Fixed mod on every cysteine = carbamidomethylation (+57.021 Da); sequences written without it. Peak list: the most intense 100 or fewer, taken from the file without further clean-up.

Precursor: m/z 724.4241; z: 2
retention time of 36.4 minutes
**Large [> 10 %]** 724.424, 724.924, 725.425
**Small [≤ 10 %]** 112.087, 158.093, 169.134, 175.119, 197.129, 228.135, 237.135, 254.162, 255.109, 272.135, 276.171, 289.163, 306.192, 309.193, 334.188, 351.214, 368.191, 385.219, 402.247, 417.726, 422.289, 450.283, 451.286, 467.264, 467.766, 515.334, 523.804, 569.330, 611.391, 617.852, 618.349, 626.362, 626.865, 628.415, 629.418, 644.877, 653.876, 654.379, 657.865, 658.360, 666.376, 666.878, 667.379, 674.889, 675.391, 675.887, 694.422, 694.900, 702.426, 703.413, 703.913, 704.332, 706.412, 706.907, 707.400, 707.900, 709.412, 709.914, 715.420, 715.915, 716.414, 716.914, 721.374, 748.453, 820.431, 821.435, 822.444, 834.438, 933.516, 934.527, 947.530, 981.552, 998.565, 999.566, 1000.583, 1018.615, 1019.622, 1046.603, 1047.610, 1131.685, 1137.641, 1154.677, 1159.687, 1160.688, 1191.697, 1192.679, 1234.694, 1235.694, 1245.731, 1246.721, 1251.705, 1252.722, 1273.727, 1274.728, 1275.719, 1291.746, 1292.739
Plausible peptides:
1) VPPRPSADLILNR (confident, 99%)
Modified residues: none; Formula: C64H110N20O18; Precursor error: +2.0 ppm; Bonds covered: 9 of 12; Precursor neutral mass: 1446.834 Da; Order not shown by the fragments: P5-D8
Annotated peaks:
112.087	R-NH3 immonium
158.093	y1-NH3
169.134	a2
175.119	y1
197.129	b2
228.135	int(LN)
254.162	int(PR)
272.135	y2-NH3
276.171	b3-H2O
289.163	y2
351.214	int(PPR)
385.219	y3-NH3
402.247	y3
422.289	a4
450.283	b4
451.286	b4+i
467.264	b9^2
467.766	b9^2+i
515.334	y4
523.804	b10^2
611.391	y5-NH3
617.852	y11-NH3^2
618.349	y11-NH3^2+i
626.362	y11^2
626.865	y11^2+i
628.415	y5
629.418	y5+i
666.376	y12-NH3^2
666.878	y12-NH3^2+i
667.379	y12-NH3^2+2i
674.889	y12^2
675.391	y12^2+i
675.887	y12^2+2i
715.420	p-H2O^2
715.915	p-NH3^2
716.414	p-NH3^2+i
716.914	p-NH3^2+2i
724.424	p^2
724.924	p^2+i
725.425	p^2+2i
820.431	b8
821.435	b8+i
822.444	b8+2i
933.516	b9
934.527	b9+i
998.565	y9
999.566	y9+i
1046.603	b10
1047.610	b10+i
1131.685	a11
1137.641	y10-NH3
1154.677	y10
1159.687	b11
1160.688	b11+i
1234.694	y11-NH3
1235.694	y11-NH3+i
1245.731	a12
1273.727	b12
1274.728	b12+i

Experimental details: Derived from Homo sapiens. Fragmentation: HCD.